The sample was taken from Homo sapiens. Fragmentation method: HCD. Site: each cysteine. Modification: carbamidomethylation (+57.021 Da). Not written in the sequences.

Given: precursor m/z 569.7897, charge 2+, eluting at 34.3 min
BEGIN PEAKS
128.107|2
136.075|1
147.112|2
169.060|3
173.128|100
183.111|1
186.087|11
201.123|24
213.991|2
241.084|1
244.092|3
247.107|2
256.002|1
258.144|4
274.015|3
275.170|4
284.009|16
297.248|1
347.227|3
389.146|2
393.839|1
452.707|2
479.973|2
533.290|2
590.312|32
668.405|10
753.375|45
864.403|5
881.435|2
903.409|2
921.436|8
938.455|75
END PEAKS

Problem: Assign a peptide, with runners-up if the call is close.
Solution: SIGQYGGETVK
Conf.: very strong
Other contenders: none close

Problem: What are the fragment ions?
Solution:
| m/z | ion |
|---|---|
| 136.075 | Imm-Y |
| 147.112 | y1+ |
| 173.128 | a2+ |
| 183.111 | b2-H2O+ |
| 186.087 | int. GQ |
| 201.123 | b2+ |
| 244.092 | int. GGE |
| 258.144 | b3+ |
| 347.227 | y3+ |
| 533.290 | y5+ |
| 590.312 | y6+ |
| 753.375 | y7+ |
| 864.403 | y8-NH3+ |
| 881.435 | y8+ |
| 921.436 | y9-NH3+ |
| 938.455 | y9+ |

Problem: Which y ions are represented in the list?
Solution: y1, y3, y5, y6, y7, y8 and y9.

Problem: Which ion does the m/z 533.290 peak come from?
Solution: What appears at m/z 533.290 is y5+, namely the last 5 residues (GETVK), charge 1+.